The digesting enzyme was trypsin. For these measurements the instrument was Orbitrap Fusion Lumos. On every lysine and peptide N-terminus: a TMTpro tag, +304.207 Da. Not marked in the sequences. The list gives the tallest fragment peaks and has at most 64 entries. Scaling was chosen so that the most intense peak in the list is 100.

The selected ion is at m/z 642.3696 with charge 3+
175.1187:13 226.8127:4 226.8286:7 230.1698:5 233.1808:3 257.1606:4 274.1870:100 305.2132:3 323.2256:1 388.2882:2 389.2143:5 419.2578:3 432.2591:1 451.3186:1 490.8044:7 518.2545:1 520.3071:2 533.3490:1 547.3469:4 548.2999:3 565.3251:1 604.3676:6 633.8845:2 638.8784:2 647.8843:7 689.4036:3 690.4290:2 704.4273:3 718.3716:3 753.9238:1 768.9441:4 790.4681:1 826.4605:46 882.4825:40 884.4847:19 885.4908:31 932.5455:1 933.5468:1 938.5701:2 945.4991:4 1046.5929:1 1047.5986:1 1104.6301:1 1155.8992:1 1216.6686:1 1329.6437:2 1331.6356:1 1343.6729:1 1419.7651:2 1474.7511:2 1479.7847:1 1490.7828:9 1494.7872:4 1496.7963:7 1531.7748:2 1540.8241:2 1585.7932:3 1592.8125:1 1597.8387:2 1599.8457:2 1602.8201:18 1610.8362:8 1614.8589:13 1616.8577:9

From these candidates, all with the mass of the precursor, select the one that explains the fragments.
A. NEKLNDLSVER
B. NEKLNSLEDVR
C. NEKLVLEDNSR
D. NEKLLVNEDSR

Pick B, NEKLNSLEDVR. Number of matched b and y ions: 10 for A, 17 for B, 8 for C and 8 for D.

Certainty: 99%
Matched peaks:
* 175.12 = y1
* 257.16 = y2-NH3
* 274.19 = y2
* 305.21 = intact tag
* 389.21 = y3
* 419.26 = b1
* 490.80 = b3²⁺
* 518.25 = y4
* 520.31 = a2
* 547.35 = b4²⁺
* 548.30 = b2
* 604.37 = b5²⁺
* 638.88 = b6-H2O²⁺
* 647.88 = b6²⁺
* 689.40 = y9²⁺
* 704.43 = b7²⁺
* 718.37 = y6
* 753.92 = y10²⁺
* 768.94 = b8²⁺
* 826.46 = b9²⁺
* 945.50 = y8